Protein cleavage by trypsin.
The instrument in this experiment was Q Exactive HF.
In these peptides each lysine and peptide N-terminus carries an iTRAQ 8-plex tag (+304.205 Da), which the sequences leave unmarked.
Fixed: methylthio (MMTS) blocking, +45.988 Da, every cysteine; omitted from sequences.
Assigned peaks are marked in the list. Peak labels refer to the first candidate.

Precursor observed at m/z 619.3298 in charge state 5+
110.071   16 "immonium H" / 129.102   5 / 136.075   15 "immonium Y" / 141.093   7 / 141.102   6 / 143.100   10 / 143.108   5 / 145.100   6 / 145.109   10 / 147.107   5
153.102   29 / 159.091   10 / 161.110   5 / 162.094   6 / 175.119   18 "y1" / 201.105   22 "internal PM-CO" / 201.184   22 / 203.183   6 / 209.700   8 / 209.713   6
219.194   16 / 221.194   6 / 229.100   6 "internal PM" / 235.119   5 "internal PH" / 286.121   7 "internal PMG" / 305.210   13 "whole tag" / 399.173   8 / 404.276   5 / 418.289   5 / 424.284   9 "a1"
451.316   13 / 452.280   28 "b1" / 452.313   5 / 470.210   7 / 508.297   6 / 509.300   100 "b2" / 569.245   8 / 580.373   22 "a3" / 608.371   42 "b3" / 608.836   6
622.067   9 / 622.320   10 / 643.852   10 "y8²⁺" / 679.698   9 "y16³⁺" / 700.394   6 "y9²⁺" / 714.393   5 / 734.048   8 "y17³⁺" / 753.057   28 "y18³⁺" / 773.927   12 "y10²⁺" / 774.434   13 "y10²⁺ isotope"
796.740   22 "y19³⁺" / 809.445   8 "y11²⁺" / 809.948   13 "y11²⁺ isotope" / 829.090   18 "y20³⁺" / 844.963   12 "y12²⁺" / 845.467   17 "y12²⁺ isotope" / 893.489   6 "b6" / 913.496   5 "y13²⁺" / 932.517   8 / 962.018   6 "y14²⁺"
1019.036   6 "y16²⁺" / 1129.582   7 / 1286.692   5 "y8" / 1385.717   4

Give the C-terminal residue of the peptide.
Arginine (R)

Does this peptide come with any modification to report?
No modification to report.

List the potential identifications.
FGVPMGYGGPHAAFLATSQEYKR
Estimated probability: 99%
Lower-ranked matches: none

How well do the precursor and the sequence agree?
The m/z should be 619.3305 in theory, so the error is -1.2 ppm.

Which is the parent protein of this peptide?
Glycine cleavage system P protein (LOC123070375, A0A9R1JUM5), residues 332 to 354; it is shared, with other genes numbering 2.

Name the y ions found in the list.
y1, y8, y9, y10, y11, y12, y13, y14, y16, y17, y18, y19 and y20.

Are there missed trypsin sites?
Count: 1. Location: after K22.